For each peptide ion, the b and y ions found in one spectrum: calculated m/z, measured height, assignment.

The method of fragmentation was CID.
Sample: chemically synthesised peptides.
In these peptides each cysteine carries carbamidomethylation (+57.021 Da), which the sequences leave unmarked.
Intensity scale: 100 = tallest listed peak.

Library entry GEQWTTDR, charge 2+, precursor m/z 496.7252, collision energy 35
175.119: 9.2 y1, 187.071: 20.0 b2,
290.146: 10.8 y2, 315.130: 38.5 b3,
391.194: 38.5 y3, 403.693: 100.0 y6++,
468.215: 3.1 y7++, 492.241: 43.1 y4,
602.257: 20.0 b5, 678.321: 95.4 y5,
703.305: 6.2 b6, 806.379: 33.8 y6,
818.332: 4.6 b7

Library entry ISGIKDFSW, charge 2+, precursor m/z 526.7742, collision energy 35
201.123: 30.0 b2, 205.097: 40.0 y1,
258.145: 5.0 b3, 292.129: 20.0 y2,
371.229: 13.0 b4, 424.729: 3.0 b8++,
426.716: 3.0 y7++, 439.198: 2.0 y3,
470.232: 6.0 y8++, 499.324: 16.0 b5,
554.225: 3.0 y4, 614.351: 4.0 b6,
682.320: 44.0 y5, 761.419: 24.0 b7,
795.404: 6.0 y6, 848.451: 92.0 b8,
852.425: 100.0 y7, 939.457: 38.0 y8

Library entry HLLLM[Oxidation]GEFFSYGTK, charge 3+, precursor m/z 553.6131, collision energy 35
248.160: 5.0 y2, 251.150: 4.0 b2,
305.182: 14.0 y3, 312.681: 45.0 b5++,
341.191: 13.0 b6++, 351.676: 13.0 y6++,
364.234: 6.0 b3, 405.713: 73.0 b7++,
425.211: 57.0 y7++, 468.245: 22.0 y4,
477.318: 32.0 b4, 479.247: 86.0 b8++,
489.732: 7.0 y8++, 518.243: 26.0 y9++,
591.760: 6.0 y10++, 596.297: 27.0 b10++,
624.354: 65.0 b5, 648.302: 2.0 y11++,
677.829: 9.0 b11++, 681.375: 20.0 b6,
702.346: 92.0 y6, 704.844: 6.0 y12++,
706.339: 17.0 b12++, 756.863: 26.0 b13++,
810.418: 62.0 b7, 849.414: 100.0 y7,
957.486: 21.0 b8, 978.457: 3.0 y8,
1035.478: 15.0 y9

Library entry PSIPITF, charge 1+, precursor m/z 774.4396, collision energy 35
267.134: 11.0 y2, 298.176: 2.0 b3,
395.229: 2.0 b4, 477.271: 100.0 y4,
508.313: 10.0 b5, 590.355: 11.0 y5,
609.361: 19.0 b6

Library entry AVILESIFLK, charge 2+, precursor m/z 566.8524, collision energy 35
171.113: 14.0 b2, 260.197: 7.0 y2,
284.197: 44.0 b3, 368.716: 1.0 y6++,
397.281: 30.0 b4, 407.265: 38.0 y3,
481.800: 80.0 y8++, 520.349: 24.0 y4,
526.324: 28.0 b5, 531.334: 7.0 y9++,
607.381: 36.0 y5, 613.356: 12.0 b6,
726.440: 13.0 b7, 736.424: 88.0 y6,
849.508: 84.0 y7, 873.508: 11.0 b8,
962.592: 100.0 y8, 986.592: 22.0 b9

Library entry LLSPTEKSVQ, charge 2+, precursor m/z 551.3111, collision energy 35
227.175: 34.0 b2, 246.145: 3.0 y2,
314.207: 32.0 b3, 346.185: 3.0 y6++,
385.226: 3.0 b7++, 394.711: 23.0 y7++,
411.260: 3.0 b4, 428.742: 2.0 b8++,
438.227: 100.0 y8++, 461.272: 8.0 y4,
478.277: 2.0 b9++, 494.769: 10.0 y9++,
512.308: 7.0 b5, 590.314: 4.0 y5,
641.350: 4.0 b6, 691.362: 5.0 y6,
769.445: 2.0 b7, 788.415: 70.0 y7,
856.477: 2.0 b8, 875.447: 96.0 y8,
955.546: 45.0 b9

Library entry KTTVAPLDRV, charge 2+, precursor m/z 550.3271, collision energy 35
230.150: 9.0 b2, 274.187: 17.0 y2,
300.179: 1.0 y5++, 331.198: 2.0 b3,
385.232: 1.0 y7++, 389.214: 2.0 y3,
430.266: 10.0 b4, 491.788: 15.0 b9++,
501.303: 56.0 b5, 502.298: 7.0 y4,
599.351: 100.0 y5, 670.388: 79.0 y6,
769.457: 29.0 y7, 826.467: 13.0 b8,
870.504: 69.0 y8, 971.552: 80.0 y9,
982.568: 2.0 b9

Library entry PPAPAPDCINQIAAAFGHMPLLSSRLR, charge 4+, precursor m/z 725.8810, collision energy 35
266.150: 2.0 b3, 434.240: 10.0 b5,
471.298: 1.0 y8++, 471.931: 1.0 y12+++,
495.610: 3.0 y13+++, 519.289: 4.0 y14+++,
536.818: 2.0 y9++, 542.968: 6.0 y15+++,
580.663: 2.0 y16+++, 605.348: 6.0 y10++,
618.368: 2.0 y5, 633.859: 14.0 y11++,
646.320: 3.0 b7, 661.363: 3.0 y18+++,
699.058: 3.0 y19+++, 707.393: 27.0 y12++,
742.911: 20.0 y13++, 752.401: 2.0 y20+++,
778.430: 40.0 y14++, 790.744: 1.0 y21+++,
806.350: 12.0 b8, 813.948: 100.0 y15++,
823.095: 6.0 y22+++, 844.536: 2.0 y7,
870.491: 26.0 y16++, 871.774: 12.0 b25+++,
879.125: 4.0 y24+++, 902.804: 4.0 y25+++,
909.468: 2.0 b26+++, 914.944: 1.0 b18++,
919.434: 15.0 b9, 934.520: 11.0 y17++,
935.155: 6.0 y26+++, 991.541: 8.0 y18++,
1033.477: 3.0 b10, 1161.536: 6.0 b11

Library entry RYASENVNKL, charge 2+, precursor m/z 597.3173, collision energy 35
260.197: 13.0 y2, 304.145: 1.0 b5++,
320.172: 2.0 b2, 361.167: 2.0 b6++,
374.240: 12.0 y3, 391.209: 10.0 b3,
410.701: 4.0 b7++, 473.308: 2.0 y4,
478.241: 6.0 b4, 519.267: 5.0 y9++,
531.770: 22.0 b9++, 587.351: 37.0 y5,
607.283: 26.0 b5, 716.394: 2.0 y6,
721.326: 29.0 b6, 803.426: 7.0 y7,
820.395: 100.0 b7, 934.438: 82.0 b8,
1037.526: 4.0 y9, 1062.533: 3.0 b9

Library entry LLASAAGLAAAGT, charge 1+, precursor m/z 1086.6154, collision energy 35
527.319: 1.0 b6, 560.304: 3.0 y7,
584.340: 4.0 b7, 631.341: 3.0 y8,
697.424: 14.0 b8, 702.378: 2.0 y9,
768.461: 31.0 b9, 789.410: 3.0 y10,
839.499: 58.0 b10, 860.447: 5.0 y11,
910.536: 100.0 b11, 967.557: 55.0 b12

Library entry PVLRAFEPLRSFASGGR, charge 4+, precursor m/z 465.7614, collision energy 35
197.128: 2.0 b2, 342.713: 1.0 b6++,
349.861: 6.0 y10+++, 376.194: 2.0 y4,
393.905: 3.0 b10+++, 407.235: 5.0 b7++,
447.231: 1.0 y5, 495.617: 1.0 b13+++,
517.611: 1.0 y14+++, 524.288: 38.0 y10++,
537.351: 1.0 b5, 555.306: 100.0 y15+++,
588.810: 71.0 y11++, 707.404: 1.0 b12++,
742.922: 2.0 b13++, 813.462: 2.0 b7

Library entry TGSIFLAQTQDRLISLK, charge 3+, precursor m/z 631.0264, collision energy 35
246.108: 3.0 b3, 359.193: 3.0 b4,
486.795: 2.0 y8++, 506.261: 2.0 b5,
537.319: 5.0 y9++, 601.349: 11.0 y10++,
619.345: 9.0 b6, 636.867: 4.0 y11++,
693.409: 19.0 y12++, 766.943: 100.0 y13++,
823.485: 24.0 y14++, 867.001: 31.0 y15++,
895.512: 6.0 y16++